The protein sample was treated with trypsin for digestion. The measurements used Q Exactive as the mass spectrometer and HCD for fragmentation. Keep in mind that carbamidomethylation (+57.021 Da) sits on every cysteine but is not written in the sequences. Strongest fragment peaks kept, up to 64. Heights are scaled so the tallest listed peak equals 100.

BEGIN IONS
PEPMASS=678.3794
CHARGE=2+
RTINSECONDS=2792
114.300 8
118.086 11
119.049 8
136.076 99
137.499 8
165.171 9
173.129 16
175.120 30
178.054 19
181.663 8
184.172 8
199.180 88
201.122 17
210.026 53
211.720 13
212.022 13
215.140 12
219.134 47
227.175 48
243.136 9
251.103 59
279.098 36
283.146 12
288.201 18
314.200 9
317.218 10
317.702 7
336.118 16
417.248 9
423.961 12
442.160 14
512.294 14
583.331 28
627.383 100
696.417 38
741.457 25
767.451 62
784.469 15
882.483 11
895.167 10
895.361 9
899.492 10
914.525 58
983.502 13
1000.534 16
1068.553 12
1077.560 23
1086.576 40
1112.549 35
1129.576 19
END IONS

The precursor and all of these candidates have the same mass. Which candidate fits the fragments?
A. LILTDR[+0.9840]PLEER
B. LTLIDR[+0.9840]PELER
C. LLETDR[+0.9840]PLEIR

C, LLETDR[+0.9840]PLEIR.

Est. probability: 90%
Peak assignments:
y1 175.120
a2 199.180
b2 227.175
y2 288.201
y5²⁺ 314.200
y3 417.248
y5 627.383
y6-NH3 767.451
y6 784.469
y7-NH3 882.483
y7 899.492
y8-NH3 983.502
y8 1000.534
b9 1068.553
y9-NH3 1112.549
y9 1129.576